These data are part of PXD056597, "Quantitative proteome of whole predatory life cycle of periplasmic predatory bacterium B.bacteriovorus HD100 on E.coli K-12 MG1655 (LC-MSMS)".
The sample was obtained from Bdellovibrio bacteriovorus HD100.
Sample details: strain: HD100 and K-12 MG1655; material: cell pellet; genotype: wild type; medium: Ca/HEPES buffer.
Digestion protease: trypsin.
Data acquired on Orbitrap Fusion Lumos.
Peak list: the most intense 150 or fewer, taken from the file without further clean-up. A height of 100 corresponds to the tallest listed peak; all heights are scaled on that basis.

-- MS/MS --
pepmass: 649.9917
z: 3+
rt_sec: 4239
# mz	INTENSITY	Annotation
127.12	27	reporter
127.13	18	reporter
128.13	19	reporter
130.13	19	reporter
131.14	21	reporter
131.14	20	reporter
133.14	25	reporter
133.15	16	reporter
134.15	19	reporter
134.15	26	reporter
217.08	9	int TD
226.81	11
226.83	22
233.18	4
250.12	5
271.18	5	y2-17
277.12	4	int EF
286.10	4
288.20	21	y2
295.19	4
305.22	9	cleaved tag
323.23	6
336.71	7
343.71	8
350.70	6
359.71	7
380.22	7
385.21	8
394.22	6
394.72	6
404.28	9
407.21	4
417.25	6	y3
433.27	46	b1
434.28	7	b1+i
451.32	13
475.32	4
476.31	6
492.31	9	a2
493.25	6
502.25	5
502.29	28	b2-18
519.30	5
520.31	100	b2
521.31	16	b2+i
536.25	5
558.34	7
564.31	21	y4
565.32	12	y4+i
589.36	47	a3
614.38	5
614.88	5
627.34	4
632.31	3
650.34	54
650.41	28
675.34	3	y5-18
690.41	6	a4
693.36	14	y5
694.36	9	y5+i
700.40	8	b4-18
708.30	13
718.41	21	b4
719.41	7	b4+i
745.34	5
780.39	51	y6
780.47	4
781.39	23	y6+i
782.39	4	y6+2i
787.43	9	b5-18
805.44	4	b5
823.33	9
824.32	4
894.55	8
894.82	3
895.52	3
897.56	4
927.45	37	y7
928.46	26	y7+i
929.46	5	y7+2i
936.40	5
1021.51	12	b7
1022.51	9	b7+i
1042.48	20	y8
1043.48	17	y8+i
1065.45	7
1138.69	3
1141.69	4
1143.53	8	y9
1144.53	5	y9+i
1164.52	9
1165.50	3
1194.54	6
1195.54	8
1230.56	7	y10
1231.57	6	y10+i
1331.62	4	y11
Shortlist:
1. [TMTpro]-QSPTSTDFSEFELR | almost certain, 99%
Modified residues: a TMTpro tag on the N-terminus; Molecular formula: C79[13C]7H131N19[15N]2O30; Error: -0.7 ppm; Intensity explained: 70%; Species: Bdellovibrio bacteriovorus; Measured neutral mass: 1946.953 Da
Likely interfering peptide: [TMTpro]-VANPVVELDGDEMTR/3 at m/z 650.33, with 407.21 = y3, 475.32 = b2, 536.25 = y4, 708.30 = y6, 823.33 = y7, 936.40 = y8, 1065.45 = y9, 1164.52 = y10